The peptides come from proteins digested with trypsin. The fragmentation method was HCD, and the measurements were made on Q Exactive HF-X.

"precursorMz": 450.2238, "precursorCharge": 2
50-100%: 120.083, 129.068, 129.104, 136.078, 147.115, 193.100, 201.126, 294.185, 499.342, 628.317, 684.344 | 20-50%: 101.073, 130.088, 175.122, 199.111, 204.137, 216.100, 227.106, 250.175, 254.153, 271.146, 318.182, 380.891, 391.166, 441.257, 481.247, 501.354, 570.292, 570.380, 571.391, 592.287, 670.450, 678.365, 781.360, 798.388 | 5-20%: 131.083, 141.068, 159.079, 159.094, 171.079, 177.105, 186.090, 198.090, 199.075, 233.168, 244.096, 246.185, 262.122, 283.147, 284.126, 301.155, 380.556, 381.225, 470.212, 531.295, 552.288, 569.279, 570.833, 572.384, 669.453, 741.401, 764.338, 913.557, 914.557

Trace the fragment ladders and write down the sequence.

For precursor m/z 450.2238 and charge 2+: neutral mass 898.433 Da.

y ions, from the C-terminus, starting at water plus a proton (19.018):
y1 147.115: +128.097 = K
y2 294.185: +147.070 = F
y3 441.257: +147.072 = F
y5 684.344: +243.087 = a gap that fits D + Q, or E + N, or G + W (order open)
y6 798.388: +114.044 = N
Interval from the last y ion to the full peptide (MH+): 101.05 = T

Partial sequence: TN<243.087>FFK.

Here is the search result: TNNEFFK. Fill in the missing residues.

NE weighs 243.086, for the gap of 243.087.
Total: 898.418 Da calculated, 898.433 Da from the precursor.

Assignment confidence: firm, 99%
Fragment assignments: immonium F 120.083, y1 147.115, y1-H2O 129.104, y2 294.185, y5 684.344, y1-NH3 130.088, b2 216.100, y3 441.257, y6 798.388, y6-NH3 781.360, int. NEF 391.166, b2-NH3 199.075, b2-H2O 198.090, y4-H2O 552.288
Looks chimeric with: GTIFYNGK, charge 2, m/z 450.24; its peaks: b2 159.079, y2 204.137, y3 318.182, y4 481.247, y5 628.317, y6 741.401